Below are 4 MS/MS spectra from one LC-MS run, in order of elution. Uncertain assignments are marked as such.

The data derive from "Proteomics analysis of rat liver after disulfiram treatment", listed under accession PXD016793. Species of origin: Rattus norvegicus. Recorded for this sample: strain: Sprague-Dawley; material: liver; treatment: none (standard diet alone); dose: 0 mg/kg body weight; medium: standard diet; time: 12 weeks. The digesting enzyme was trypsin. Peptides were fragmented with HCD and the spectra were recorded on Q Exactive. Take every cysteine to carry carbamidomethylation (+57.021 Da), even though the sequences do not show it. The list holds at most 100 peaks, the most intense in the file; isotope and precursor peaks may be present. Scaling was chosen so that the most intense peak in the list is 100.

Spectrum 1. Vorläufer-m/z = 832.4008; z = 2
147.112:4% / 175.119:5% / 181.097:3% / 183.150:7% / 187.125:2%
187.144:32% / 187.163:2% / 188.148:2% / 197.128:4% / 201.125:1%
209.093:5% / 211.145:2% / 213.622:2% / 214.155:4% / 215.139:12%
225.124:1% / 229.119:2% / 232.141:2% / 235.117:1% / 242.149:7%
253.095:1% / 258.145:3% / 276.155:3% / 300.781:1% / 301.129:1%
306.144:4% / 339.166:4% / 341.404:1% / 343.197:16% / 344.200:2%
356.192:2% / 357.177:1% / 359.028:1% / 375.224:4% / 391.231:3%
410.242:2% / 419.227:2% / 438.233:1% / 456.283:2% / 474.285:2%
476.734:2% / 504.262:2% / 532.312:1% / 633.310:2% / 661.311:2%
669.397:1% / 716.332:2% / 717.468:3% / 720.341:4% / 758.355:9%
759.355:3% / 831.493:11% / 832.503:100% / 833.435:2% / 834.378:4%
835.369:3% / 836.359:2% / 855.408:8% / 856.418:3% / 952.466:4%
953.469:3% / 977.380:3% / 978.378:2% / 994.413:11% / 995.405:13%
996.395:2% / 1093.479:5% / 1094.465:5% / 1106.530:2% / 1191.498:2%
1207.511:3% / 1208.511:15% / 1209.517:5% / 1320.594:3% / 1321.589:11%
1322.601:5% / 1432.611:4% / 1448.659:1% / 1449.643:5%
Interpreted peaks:
147.112	y1 +K
276.155	y2 +E
375.224	y3 +V
504.262	y4 +E
633.310	y5 +E
720.341	y6 +S
835.369	y7 +N[Deamidated]
995.405	y8 +C
1094.465	y9 +V
1208.511	y10 +N
1321.589	y11 +L
661.311	y11^2
1449.643	y12 +Q
215.139	b2 +TI
343.197	b3 +Q
456.283	b4 +L
669.397	b6 +NV
258.145	y2-H2O
977.380	y8-H2O
1191.498	y10-NH3
1432.611	y12-NH3
716.332	y12-H2O^2
197.128	b2-H2O
187.144	a2
201.125	internal EV-CO
214.155	internal IQ-CO
229.119	internal EV
242.149	internal IQ
356.192	internal QLN
188.148	a2+i
344.200	b3+i
978.378	y8-H2O+i
1209.517	y10+i
1322.601	y11+i
Shortlist:
  TIQLNVCN[Deamidated]SEEVEK (0.85)
  TIQLN[Deamidated]VCNSEEVEK (0.10)
Elemental formula: C68H114N18O28S
Backbone bonds with an ion: 12 of 13
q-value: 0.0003

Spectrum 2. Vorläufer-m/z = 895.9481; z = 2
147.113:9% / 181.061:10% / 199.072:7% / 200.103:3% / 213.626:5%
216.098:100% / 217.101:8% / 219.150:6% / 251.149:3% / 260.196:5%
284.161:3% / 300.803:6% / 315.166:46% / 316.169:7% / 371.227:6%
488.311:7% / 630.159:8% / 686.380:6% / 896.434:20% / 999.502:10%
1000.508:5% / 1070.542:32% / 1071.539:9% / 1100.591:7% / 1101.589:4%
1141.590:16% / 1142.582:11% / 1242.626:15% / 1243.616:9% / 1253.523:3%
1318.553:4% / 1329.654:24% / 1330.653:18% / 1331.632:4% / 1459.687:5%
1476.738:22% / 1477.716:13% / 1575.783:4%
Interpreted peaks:
147.113	y1 +K
260.196	y2 +I
488.311	y4 +VE
999.502	y9
1070.542	y10 +A
1141.590	y11 +A
1242.626	y12 +T
1329.654	y13 +S
1476.738	y14 +F
1575.783	y15 +V
216.098	b2 +SQ
315.166	b3 +V
371.227	y3-H2O
1459.687	y14-NH3
199.072	b2-NH3
217.101	b2+i
316.169	b3+i
1000.508	y9+i
1071.539	y10+i
1330.653	y13+i
Shortlist:
  SQVFSTAAD[Dehydrated]GQTQVEIK (0.50)
  SQVFSTAADGQT[Dehydrated]QVEIK (0.30)

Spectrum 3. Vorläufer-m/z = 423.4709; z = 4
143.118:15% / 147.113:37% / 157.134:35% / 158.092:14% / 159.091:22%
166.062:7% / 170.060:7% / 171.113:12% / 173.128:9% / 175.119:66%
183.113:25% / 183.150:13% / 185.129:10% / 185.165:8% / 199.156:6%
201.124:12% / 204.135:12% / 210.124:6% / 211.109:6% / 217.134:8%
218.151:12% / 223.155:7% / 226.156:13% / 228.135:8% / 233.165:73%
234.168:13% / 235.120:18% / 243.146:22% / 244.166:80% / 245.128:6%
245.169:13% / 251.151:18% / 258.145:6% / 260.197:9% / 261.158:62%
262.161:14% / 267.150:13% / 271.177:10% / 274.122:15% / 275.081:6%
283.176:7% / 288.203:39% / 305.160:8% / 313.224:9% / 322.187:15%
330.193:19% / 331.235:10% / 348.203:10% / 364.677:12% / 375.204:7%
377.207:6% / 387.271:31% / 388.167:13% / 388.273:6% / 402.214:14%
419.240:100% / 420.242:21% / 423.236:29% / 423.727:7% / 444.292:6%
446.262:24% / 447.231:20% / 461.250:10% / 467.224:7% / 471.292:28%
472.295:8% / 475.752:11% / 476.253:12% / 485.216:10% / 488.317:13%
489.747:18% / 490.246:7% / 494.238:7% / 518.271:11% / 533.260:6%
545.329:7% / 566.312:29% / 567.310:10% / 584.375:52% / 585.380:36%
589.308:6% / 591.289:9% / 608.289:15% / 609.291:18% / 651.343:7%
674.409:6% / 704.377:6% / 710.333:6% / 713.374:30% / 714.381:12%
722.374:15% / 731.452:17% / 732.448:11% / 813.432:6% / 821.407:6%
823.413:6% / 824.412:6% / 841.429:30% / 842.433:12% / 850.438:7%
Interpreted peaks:
175.119	y1 +R
322.187	y2 +F
419.240	y3 +P
210.124	y3^2
566.312	y4 +F
713.374	y5 +F
850.438	y6 +H
235.120	b2 +HP
348.203	b3 +L
364.677	b6^2 +HQD
841.429	b7 +L
489.747	b8^2 +H
158.092	y1-NH3
305.160	y2-NH3
402.214	y3-NH3
330.193	b3-H2O
710.333	b6-H2O
823.413	b7-H2O
813.432	a7
494.238	internal LHQD
591.289	internal PLHQD
704.377	internal PLHQDL
420.242	y3+i
490.246	b8^2+i
714.381	y5+i
824.412	b7-H2O+i
842.433	b7+i
Shortlist:
  HPLHQDLHFFPFR (0.99)
Elemental formula: C82H111N23O17
Backbone bonds with an ion: 9 of 12
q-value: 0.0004

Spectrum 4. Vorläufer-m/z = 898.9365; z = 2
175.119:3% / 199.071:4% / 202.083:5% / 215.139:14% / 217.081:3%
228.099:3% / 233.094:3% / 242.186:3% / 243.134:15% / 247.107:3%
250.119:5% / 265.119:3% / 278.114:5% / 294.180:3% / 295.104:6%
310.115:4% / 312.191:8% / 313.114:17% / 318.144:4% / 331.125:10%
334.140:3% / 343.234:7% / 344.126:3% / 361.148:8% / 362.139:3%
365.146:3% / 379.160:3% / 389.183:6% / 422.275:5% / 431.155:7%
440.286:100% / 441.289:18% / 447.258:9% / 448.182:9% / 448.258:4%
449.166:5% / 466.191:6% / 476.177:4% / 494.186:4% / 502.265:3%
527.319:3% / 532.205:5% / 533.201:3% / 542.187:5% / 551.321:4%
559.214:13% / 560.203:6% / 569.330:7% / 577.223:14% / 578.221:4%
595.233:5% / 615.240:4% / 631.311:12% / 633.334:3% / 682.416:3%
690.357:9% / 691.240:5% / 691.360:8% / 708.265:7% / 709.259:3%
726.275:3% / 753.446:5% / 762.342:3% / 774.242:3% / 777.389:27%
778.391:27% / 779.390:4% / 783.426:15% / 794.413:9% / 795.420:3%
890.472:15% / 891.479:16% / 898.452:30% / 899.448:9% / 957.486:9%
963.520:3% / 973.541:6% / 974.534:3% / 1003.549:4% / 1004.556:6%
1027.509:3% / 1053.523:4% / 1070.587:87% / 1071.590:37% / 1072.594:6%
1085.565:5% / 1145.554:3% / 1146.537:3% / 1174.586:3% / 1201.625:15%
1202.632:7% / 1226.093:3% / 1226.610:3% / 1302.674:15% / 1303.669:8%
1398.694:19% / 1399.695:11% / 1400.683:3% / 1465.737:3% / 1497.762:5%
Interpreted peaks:
343.234	y3 +PVK
440.286	y4 +P
569.330	y5 +E
682.416	y6 +L
753.446	y7 +A
973.541	y9 +GY
1070.587	y10 +P
1201.625	y11 +M
1302.674	y12 +T
1465.737	y13 +Y
217.081	b2 +ES
331.125	b3 +N
494.186	b4 +Y
595.233	b5 +T
726.275	b6 +M
422.275	y4-H2O
551.321	y5-H2O
199.071	b2-H2O
313.114	b3-H2O
476.177	b4-H2O
577.223	b5-H2O
708.265	b6-H2O
466.191	a4
202.083	internal SN
215.139	internal LE-CO
233.094	internal TM
243.134	internal LE
247.107	internal YT-H2O
250.119	internal NY-CO
265.119	internal YT
278.114	internal NY
294.180	internal PPV
318.144	internal PGY
361.148	internal NYT-H2O
365.146	internal SNY
379.160	internal NYT
389.183	internal PGYA
502.265	internal PGYAL
631.311	internal PGYALE
441.289	y4+i
1071.590	y10+i
1072.594	y10+2i
1202.632	y11+i
1303.669	y12+i
Shortlist:
  ESNYTMPGYALEPPVK at M+1 (0.99)
Elemental formula: C81H122N18O26S
Backbone bonds with an ion: 11 of 15
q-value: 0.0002